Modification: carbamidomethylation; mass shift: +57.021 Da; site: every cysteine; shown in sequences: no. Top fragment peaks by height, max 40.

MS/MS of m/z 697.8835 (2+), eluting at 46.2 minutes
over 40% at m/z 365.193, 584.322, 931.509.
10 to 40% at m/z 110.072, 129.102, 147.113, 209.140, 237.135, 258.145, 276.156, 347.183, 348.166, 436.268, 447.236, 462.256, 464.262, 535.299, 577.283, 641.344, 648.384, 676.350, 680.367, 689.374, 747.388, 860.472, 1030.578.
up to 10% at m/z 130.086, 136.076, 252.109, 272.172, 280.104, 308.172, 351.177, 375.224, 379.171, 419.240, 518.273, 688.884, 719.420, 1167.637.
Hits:
1. LNHVAIAVDSVEK (prob. 99%)
Modified residues: none
Chemical formula: C61H103N17O20
Calculated monoisotopic mass: 1393.7565 Da
Share of listed intensity explained: 95%
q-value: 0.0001
Annotation: y1 147.113; y2 276.156; y3 375.224; y4 462.256; y5 577.283; y6 676.350; y7 747.388; y8 860.472; y9 931.509; y10 1030.578; y11 1167.637; y11++ 584.322; y12++ 641.344; b3 365.193; b4 464.262; b5 535.299; b6 648.384; b7 719.420; y1-H2O 129.102; y1-NH3 130.086; y2-H2O 258.145; b3-H2O 347.183; b3-NH3 348.166; b4-NH3 447.236; b5-NH3 518.273; a4 436.268; precursor-H2O++ 688.884; precursor-NH3++ 689.374; int HV-CO 209.140; int HV 237.135; int NH 252.109; int HVA 308.172; int NHV 351.177; imm(H) 110.072

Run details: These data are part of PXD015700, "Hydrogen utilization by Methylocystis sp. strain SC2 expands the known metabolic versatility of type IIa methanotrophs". In terms of species, the sample is from Methylocystis hydrogenophila. Experimental condition: strain: SC2; material: cells. The proteins were cleaved with trypsin. Acquired on Q Exactive.